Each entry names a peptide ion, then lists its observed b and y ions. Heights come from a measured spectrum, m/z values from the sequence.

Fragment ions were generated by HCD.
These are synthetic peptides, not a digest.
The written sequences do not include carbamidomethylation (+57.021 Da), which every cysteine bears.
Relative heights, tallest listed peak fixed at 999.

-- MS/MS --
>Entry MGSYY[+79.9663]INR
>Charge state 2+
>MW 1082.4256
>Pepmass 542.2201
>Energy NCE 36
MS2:
175.119 [999] = y1+
189.069 [270] = b2+
276.101 [140] = b3+
289.162 [180] = y2+
402.246 [270] = y3+
404.673 [200] = y5++
645.276 [849] = y4+
808.339 [480] = y5+
895.371 [340] = y6+
952.392 [909] = y7+

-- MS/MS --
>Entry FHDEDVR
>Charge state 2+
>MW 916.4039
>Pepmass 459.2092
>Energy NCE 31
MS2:
175.119 [110] = y1+
274.187 [999] = y2+
285.135 [619] = b2+
385.675 [549] = y6++
389.214 [30] = y3+
400.162 [30] = b3+
518.257 [150] = y4+
633.284 [809] = y5+
644.231 [150] = b5+
770.343 [50] = y6+

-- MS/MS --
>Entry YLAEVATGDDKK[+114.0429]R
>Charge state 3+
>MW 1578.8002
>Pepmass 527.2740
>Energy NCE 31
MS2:
175.119 [30] = y1+
277.155 [190] = b2+
348.192 [30] = b3+
416.717 [30] = y6++
467.241 [140] = y7++
477.234 [10] = b4+
502.760 [280] = y8++
545.352 [40] = y3+
552.294 [250] = y9++
616.815 [230] = y10++
652.334 [999] = y11++
660.379 [50] = y4+
708.876 [190] = y12++
775.406 [30] = y5+
832.427 [190] = y6+
933.475 [230] = y7+
1004.512 [200] = y8+
1103.580 [30] = y9+

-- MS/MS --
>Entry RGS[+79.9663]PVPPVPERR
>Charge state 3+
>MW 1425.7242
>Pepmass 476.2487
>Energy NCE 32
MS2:
166.114 [150] = y2++
175.119 [180] = y1+
214.130 [70] = b2+
279.161 [210] = y4++
289.128 [30] = b5++
331.220 [60] = y2+
337.655 [80] = b6++
377.222 [80] = y6++
381.128 [80] = b3+
425.748 [999] = y7++
460.263 [10] = y3+
475.283 [20] = y8++
523.809 [230] = y9++
557.315 [470] = y4+
577.249 [539] = b5+
656.384 [40] = y5+
674.302 [10] = b6+
753.437 [160] = y6+
850.489 [90] = y7+
870.423 [20] = b8+
1096.519 [10] = b10+

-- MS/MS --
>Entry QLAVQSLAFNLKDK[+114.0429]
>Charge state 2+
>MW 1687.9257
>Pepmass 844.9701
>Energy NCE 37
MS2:
242.150 [719] = b2+
261.156 [380] = y1+
313.187 [999] = b3+
376.183 [320] = y2+
412.255 [110] = b4+
504.278 [899] = y3+
617.362 [300] = y4+
731.405 [300] = y5+
878.473 [310] = y6+
949.510 [300] = y7+
1062.594 [90] = y8+
1149.626 [210] = y9+

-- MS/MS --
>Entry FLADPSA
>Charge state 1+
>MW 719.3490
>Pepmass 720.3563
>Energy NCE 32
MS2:
177.087 [100] = y2+
261.160 [330] = b2+
274.140 [999] = y3+
332.197 [70] = b3+
389.167 [130] = y4+
447.224 [120] = b4+

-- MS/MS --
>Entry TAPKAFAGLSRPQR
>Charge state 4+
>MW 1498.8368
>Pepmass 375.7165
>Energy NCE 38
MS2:
173.092 [220] = b2+
175.119 [629] = y1+
200.619 [10] = y3++
278.669 [20] = y4++
303.178 [20] = y2+
322.185 [80] = y5++
378.727 [50] = y6++
398.240 [30] = b4+
400.230 [390] = y3+
407.238 [320] = y7++
410.907 [20] = y11+++
442.757 [280] = y8++
443.258 [130] = y12+++
516.291 [400] = y9++
551.809 [999] = y10++
615.857 [370] = y11++
643.363 [30] = y5+
664.383 [10] = y12++
813.469 [40] = y7+
857.488 [10] = b9+
884.506 [50] = y8+
1031.574 [20] = y9+
1102.612 [20] = y10+

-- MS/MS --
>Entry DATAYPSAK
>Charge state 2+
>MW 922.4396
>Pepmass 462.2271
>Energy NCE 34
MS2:
147.113 [110] = y1+
187.071 [280] = b2+
218.150 [180] = y2+
283.153 [20] = y5++
288.119 [110] = b3+
305.182 [140] = y3+
359.156 [20] = b4+
402.235 [999] = y4+
565.298 [430] = y5+
636.335 [210] = y6+
737.383 [200] = y7+

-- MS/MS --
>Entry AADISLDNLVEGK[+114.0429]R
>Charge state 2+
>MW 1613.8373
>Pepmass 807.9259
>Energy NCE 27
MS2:
143.081 [50] = b2+
175.119 [190] = y1+
258.108 [519] = b3+
371.193 [130] = b4+
417.257 [40] = y2+
458.225 [220] = b5+
474.278 [240] = y3+
571.309 [180] = b6+
579.317 [50] = y9++
603.321 [370] = y4+
622.833 [110] = y10++
679.375 [150] = y11++
686.336 [70] = b7+
702.389 [460] = y5+
736.889 [100] = y12++
772.407 [40] = y13++
800.378 [70] = b8+
815.473 [190] = y6+
913.463 [130] = b9+
929.516 [310] = y7+
1012.531 [60] = b10+
1044.543 [999] = y8+
1157.627 [410] = y9+
1244.659 [979] = y10+
1357.743 [50] = y11+
1472.770 [30] = y12+

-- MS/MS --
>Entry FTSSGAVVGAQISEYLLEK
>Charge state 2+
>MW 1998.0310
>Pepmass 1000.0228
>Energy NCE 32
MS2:
147.113 [130] = y1+
249.123 [160] = b2+
276.155 [90] = y2+
389.239 [170] = y3+
502.324 [220] = y4+
551.246 [120] = b6+
650.314 [130] = b7+
665.387 [180] = y5+
794.429 [120] = y6+
881.461 [330] = y7+
994.546 [230] = y8+
1122.604 [190] = y9+
1193.641 [170] = y10+
1250.663 [999] = y11+
1349.731 [819] = y12+
1448.800 [290] = y13+
1576.858 [100] = y15+

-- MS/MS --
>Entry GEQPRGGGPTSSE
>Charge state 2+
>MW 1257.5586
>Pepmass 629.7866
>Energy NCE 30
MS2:
148.060 [549] = y1+
187.071 [500] = b2+
235.092 [999] = y2+
315.130 [310] = b3+
322.124 [310] = y3+
370.178 [20] = b8++
412.183 [20] = b4+
418.704 [70] = b9++
423.172 [20] = y4+
469.228 [190] = b10++
472.725 [90] = y10++
512.744 [130] = b11++
520.225 [130] = y5+
536.755 [300] = y11++
556.260 [110] = b12++
568.284 [80] = b5+
577.246 [50] = y6+
625.305 [30] = b6+
682.327 [90] = b7+
691.289 [20] = y8+
739.348 [290] = b8+
836.401 [30] = b9+
847.390 [50] = y9+
937.449 [679] = b10+
944.443 [969] = y10+
1024.481 [480] = b11+
1072.502 [180] = y11+
1111.513 [90] = b12+

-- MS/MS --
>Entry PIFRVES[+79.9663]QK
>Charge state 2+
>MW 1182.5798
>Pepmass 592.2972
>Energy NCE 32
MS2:
147.113 [999] = y1+
211.144 [669] = b2+
455.215 [190] = b7++
514.314 [310] = b4+
613.382 [250] = b5+
742.425 [460] = b6+

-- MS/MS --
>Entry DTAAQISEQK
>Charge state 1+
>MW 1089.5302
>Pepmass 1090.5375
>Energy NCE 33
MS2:
147.113 [30] = y1+
217.082 [110] = b2+
275.171 [220] = y2+
288.119 [340] = b3+
359.156 [689] = b4+
404.214 [130] = y3+
487.215 [699] = b5+
491.246 [999] = y4+
600.299 [360] = b6+
604.330 [440] = y5+
687.331 [110] = b7+
732.389 [170] = y6+
803.426 [200] = y7+
816.373 [40] = b8+
874.463 [80] = y8+
944.432 [40] = b9+
975.511 [130] = y9+

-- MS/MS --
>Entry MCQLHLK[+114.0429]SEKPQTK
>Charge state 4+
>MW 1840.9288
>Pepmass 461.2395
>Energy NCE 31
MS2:
147.113 [100] = y1+
237.140 [80] = y4++
248.160 [90] = y2+
292.078 [100] = b2+
301.187 [10] = y5++
335.644 [20] = b5++
365.708 [10] = y6++
376.219 [20] = y3+
409.224 [50] = y7++
420.137 [30] = b3+
437.246 [130] = y10+++
457.229 [40] = b10+++
473.272 [380] = y4+
474.940 [80] = y11+++
517.626 [40] = y12+++
530.293 [140] = y8++
570.970 [999] = y13+++
586.835 [220] = y9++
601.367 [60] = y5+
655.365 [340] = y10++
670.280 [10] = b5+
711.907 [300] = y11++
730.409 [40] = y6+
775.936 [30] = y12++
817.441 [140] = y7+
1059.579 [40] = y8+
1172.663 [20] = y9+